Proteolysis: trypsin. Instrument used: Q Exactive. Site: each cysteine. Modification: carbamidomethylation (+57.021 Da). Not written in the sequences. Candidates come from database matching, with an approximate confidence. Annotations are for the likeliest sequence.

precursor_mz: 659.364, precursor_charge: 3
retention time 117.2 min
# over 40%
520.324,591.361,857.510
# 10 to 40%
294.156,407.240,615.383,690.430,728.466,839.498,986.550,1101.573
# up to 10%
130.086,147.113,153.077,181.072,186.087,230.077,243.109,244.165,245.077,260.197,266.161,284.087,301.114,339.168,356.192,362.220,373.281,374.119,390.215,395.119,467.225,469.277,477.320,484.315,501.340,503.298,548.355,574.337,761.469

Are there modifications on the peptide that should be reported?
Yes. On the peptide: carbamylation on the N-terminus.

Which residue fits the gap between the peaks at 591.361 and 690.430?
For a gap of 99.069, the match is valine (V), with residue mass 99.068.

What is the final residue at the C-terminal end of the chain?
Lysine (K)

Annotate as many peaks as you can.
147.113 y1 +K, 260.197 y2 +L, 373.281 y3 +L, 501.340 y4 +Q, 615.383 y5 +N, 728.466 y6 +L, 857.510 y7 +E, 986.550 y8 +E, 1101.573 y9 +D, 181.072 b1 +[Carbamyl]-H, 294.156 b2 +I, 407.240 b3 +L, 520.324 b4 +L, 591.361 b5 +A, 690.430 b6 +V, 761.469 b7 +A, 130.086 y1-NH3, 484.315 y4-NH3, 839.498 y7-H2O, 153.077 a1, 266.161 a2, 186.087 internal AN, 230.077 internal ND, 243.109 internal NQ, 245.077 internal DE, 301.114 internal AND, 356.192 internal LNQ, 374.119 internal DEE, 469.277 internal LNQL

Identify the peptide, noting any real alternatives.
[Carbamyl]-HILLAVANDEELNQLLK (90%)

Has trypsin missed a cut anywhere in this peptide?
There are none.